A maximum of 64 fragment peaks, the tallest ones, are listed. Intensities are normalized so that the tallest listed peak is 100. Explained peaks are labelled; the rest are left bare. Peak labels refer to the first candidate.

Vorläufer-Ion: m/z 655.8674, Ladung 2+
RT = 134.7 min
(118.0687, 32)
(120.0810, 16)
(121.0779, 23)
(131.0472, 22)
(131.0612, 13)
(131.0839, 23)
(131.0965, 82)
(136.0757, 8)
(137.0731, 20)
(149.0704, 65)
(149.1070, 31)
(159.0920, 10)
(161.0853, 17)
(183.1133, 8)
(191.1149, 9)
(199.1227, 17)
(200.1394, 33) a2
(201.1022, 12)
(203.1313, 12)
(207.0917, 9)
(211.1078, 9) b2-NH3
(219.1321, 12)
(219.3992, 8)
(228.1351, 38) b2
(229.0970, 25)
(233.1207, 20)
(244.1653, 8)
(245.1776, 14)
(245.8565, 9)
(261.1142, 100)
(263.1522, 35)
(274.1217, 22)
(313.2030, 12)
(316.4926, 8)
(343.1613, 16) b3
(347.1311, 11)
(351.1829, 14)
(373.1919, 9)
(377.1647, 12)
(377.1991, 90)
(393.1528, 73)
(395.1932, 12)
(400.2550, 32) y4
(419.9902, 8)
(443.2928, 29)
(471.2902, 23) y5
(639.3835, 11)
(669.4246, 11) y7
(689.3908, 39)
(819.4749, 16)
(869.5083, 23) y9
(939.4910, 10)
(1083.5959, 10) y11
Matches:
#1 NLDVAEVVAPGVK - 99%
Modified residues: none | Molecular formula: C58H99N15O19 | Monoisotopic mass: 1309.7242 Da | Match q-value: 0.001 | Taxon: Physcomitrium patens | Observed mass: 1309.720 Da

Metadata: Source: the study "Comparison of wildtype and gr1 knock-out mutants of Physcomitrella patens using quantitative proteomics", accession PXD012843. Source species: Physcomitrium patens. Sample details: material: protonema; treatment: low light; mixed genotypes: wild type background (plastid roGFP2 sensor line) and gr1 knockout. The digesting enzyme was trypsin. Instrument: Q Exactive, HCD.